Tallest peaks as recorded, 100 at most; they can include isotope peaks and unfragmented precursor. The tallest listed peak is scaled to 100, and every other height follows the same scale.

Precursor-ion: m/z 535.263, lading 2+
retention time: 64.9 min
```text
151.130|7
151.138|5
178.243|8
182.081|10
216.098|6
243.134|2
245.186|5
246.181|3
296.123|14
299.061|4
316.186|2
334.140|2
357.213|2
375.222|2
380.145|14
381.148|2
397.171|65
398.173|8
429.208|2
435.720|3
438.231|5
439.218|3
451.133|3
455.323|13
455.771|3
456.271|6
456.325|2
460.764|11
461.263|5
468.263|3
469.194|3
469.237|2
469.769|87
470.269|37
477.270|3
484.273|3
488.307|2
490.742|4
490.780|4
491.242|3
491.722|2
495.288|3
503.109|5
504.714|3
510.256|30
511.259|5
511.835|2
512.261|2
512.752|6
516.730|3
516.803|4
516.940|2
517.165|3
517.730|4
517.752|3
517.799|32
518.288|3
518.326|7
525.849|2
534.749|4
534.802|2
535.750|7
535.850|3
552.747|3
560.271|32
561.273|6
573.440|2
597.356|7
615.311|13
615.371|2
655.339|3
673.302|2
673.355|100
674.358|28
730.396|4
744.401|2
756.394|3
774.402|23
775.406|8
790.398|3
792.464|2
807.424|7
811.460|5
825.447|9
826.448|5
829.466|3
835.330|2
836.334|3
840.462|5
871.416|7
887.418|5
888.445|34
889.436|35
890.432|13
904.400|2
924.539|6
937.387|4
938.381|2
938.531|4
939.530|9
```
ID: YPDALITNY (99%)
Chemical formula: C50H72N10O16
Bonds covered: 4 of 8
Species: Homo sapiens
Neutral mass: 1068.511 Da
Order not shown by the fragments: Y1-L5
Fragment assignments: 673.36 [b(6)], 397.17 [y(3)], 889.44 [y(8)-NH3], 888.45 [b(8)], 560.27 [b(5)], 510.26 [y(4)], 674.36 [b(6) isotope], 774.40 [b(7)], 296.12 [y(2)], 380.15 [y(3)-NH3], 890.43 [y(8)-NH3 isotope], 182.08 [y(1)], 398.17 [y(3) isotope], 775.41 [b(7) isotope], 871.42 [b(8)-NH3], 561.27 [b(5) isotope], 216.10 [internal TN], 511.26 [y(4) isotope], 756.39 [b(7)-H2O], 655.34 [b(6)-H2O], 381.15 [y(3)-NH3 isotope], 512.26 [y(4) 2nd isotope]

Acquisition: This one is from Homo sapiens. Experimental condition: material: CD34-enriched hematopoietic progenitor cells from mobilized blood; clinical group: benign (no hematological malignancy); extract: HLA class I peptides (W6/32 immunoaffinity); method: nano-LC-MS/MS, Orbitrap Fusion Lumos, CID, positive. Data were acquired on peptides that had not been treated with a protease. Fragmentation type: CID.